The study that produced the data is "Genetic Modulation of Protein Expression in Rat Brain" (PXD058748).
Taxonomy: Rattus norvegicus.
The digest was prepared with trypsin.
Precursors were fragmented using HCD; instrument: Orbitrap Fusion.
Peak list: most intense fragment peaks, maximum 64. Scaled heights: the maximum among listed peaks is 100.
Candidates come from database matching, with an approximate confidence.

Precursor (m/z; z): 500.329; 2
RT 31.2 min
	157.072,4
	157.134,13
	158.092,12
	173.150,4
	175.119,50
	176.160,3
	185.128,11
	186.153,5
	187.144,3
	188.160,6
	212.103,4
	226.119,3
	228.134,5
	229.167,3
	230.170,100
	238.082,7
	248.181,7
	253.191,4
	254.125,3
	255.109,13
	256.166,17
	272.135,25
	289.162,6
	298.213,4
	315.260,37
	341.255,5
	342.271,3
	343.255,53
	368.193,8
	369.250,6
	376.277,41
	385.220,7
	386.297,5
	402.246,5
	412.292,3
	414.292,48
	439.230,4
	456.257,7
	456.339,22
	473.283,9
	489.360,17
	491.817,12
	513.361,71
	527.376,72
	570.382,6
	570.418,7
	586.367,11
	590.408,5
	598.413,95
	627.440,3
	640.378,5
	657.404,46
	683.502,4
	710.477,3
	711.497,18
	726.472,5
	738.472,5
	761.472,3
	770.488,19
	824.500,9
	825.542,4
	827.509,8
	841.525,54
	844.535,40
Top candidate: (+229.16)-IALALNR
ID confidence: 0.99
Molecular formula: C42[13C]4H83N12[15N]O11; Calculated monoisotopic mass: 998.6440 Da; Matched intensity: 63%; Protein match: Protein transport protein Sec31A (Sec31a, Q9Z2Q1); Position in protein: 503-509; Measured neutral mass: 998.643 Da
Fragment annotation: y1 175.119; y2 289.162; y3 402.246; y4 473.283; y5 586.367; y6 657.404; b1 343.255; b2 414.292; b3 527.376; b4 598.413; b5 711.497; b6 825.542; y1-17 158.092; y2-17 272.135; y3-17 385.220; y4-17 456.257; y6-17 640.378; a1 315.260; a2 386.297; a4 570.418; a5 683.502; parent-17(2+) 491.817; int(AL-28) 157.134; int(AL) 185.128; int(LN) 228.134; int(ALA) 256.166; int(LAL) 298.213; int(ALAL) 369.250; cleaved tag 230.170